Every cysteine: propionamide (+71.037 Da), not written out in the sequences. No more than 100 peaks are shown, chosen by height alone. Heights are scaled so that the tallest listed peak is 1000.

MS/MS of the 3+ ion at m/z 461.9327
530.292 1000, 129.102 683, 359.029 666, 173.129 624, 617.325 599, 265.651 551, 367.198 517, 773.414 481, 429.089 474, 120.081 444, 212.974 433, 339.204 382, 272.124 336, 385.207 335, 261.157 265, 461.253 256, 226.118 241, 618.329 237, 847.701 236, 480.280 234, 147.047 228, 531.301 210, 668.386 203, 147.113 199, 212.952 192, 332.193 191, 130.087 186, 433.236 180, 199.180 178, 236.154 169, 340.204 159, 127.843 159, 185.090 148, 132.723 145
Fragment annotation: 147.113 y1, 261.157 y2, 332.193 y3, 433.236 y4, 530.292 y5, 265.651 y5²⁺, 617.325 y6, 773.414 y8, 272.124 b3, 385.207 b4, 129.102 y1-H2O, 130.087 y1-NH3, 367.198 b4-H2O, 480.280 b5-H2O, 185.090 int SP, 618.329 y6 M+1
Candidate peptides: {"EAALILGVSPTANK": "99%"}
PTMs: none | Monoisotopic mass: 1382.7769 Da | Precursor error: -0.5 ppm | Matched intensity: 53% | Bond coverage: 9 of 13 | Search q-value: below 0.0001 | Source protein: Mitochondrial import inner membrane translocase subunit TIM14 (DNAJC19, Q3ZBN8) | Location: 62-75 | Organism: Bos taurus | Measured neutral mass: 1382.776 Da

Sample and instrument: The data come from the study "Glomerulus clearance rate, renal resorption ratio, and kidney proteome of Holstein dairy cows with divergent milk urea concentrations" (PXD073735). Organism: Bos taurus. The sample: strain: German Holstein; material: kidney cortex and medulla; medium: total mixed ration, 15% crude protein. Protease used: trypsin. Measurements were performed with Q Exactive HF as the instrument.